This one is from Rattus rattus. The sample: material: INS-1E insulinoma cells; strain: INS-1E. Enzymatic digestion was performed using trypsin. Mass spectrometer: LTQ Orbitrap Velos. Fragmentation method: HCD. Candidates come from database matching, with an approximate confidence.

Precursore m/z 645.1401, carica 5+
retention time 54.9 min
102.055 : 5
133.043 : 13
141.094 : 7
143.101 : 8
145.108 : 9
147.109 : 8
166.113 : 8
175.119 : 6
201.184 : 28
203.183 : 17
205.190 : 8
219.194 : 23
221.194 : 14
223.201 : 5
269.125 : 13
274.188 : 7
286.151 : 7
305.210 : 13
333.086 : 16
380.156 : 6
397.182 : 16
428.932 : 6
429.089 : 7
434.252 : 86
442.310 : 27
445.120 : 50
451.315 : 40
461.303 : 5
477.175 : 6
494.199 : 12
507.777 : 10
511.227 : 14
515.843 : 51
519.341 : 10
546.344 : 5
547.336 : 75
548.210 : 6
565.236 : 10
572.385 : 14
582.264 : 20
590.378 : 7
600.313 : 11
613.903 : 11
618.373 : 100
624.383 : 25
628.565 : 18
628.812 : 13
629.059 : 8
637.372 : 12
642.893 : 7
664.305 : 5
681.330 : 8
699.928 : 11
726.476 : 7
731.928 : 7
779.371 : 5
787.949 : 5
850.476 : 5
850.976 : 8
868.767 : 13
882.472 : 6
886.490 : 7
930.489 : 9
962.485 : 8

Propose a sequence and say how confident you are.
[iTRAQ8plex]-EIAPGNQNAVC[Carbamidomethyl]GDEGDM[Oxidation]IFK[iTRAQ8plex]K[iTRAQ8plex] [confident, 99%]

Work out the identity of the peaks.
102.055 -> imm E, 133.043 -> imm C(cam), 269.125 -> int PGN, 305.210 -> tag ion, 333.086 -> int C[Carbamidomethyl]GD, 397.182 -> int PGNQ, 434.252 -> b1, 442.310 -> y2²⁺, 451.315 -> y1, 511.227 -> int PGNQN, 515.843 -> y3²⁺, 519.341 -> a2, 547.336 -> b2, 572.385 -> y4²⁺, 582.264 -> int PGNQNA, 590.378 -> a3, 618.373 -> b3, 699.928 -> y7-CH4SO²⁺, 731.928 -> y7²⁺, 850.476 -> y10-CH4SO²⁺, 850.976 -> y10-CH4SO²⁺+i, 868.767 -> y18³⁺, 882.472 -> y10²⁺, 886.490 -> b6, 930.489 -> y11-CH4SO²⁺, 962.485 -> y11²⁺

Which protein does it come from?
Synaptotagmin-like protein 4 (Sytl4, Q8VHQ7, Rattus norvegicus), residues 240 to 260.

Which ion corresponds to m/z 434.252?
m/z 434.252 corresponds to b1, i.e. the first residue (E), charge 1+.

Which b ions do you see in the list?
b1, b2, b3 and b6.